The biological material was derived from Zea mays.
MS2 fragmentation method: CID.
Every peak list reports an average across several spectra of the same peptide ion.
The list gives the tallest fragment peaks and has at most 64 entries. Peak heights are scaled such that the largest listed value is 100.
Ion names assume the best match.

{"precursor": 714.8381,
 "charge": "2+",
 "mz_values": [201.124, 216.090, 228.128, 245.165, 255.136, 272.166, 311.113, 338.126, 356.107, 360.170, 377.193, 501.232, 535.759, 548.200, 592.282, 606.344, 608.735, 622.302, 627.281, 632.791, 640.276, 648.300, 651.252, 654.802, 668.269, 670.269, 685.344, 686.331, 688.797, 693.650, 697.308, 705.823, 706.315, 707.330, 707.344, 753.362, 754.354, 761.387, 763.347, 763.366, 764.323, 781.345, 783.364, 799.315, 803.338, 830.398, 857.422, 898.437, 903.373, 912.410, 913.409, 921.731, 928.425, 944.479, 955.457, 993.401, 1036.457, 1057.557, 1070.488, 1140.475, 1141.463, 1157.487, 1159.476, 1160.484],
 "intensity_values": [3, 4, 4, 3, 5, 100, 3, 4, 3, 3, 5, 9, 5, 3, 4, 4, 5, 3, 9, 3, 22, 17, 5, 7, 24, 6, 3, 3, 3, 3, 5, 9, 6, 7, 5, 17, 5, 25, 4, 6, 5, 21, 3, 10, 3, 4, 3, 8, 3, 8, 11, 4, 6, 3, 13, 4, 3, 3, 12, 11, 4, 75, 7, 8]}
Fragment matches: 272.166 y2 | 501.232 y4 | 648.300 y5 | 761.387 y6 | 898.437 y7 | 955.457 y8 | 1070.488 y9 | 592.282 y10(2+) | 668.269 b6 | 781.345 b7 | 928.425 b8 | 1157.487 b10 | 255.136 y2-17 | 651.252 b6-17 | 763.347 b7-18 | 764.323 b7-17 | 1140.475 b10-17 | 640.276 a6 | 753.362 a7 | 705.823 parent-18(2+) | 706.315 parent-17(2+) | 228.128 internal-NL | 754.354 a7 M+1 | 1141.463 b10-17 M+1
Possible peptides:
1. MNLDGHLFNDPR 99%
Modifications: none
Chemical formula: C61H93N19O19S
Theoretical neutral mass: 1427.6616 Da
Bond coverage: 8 of 11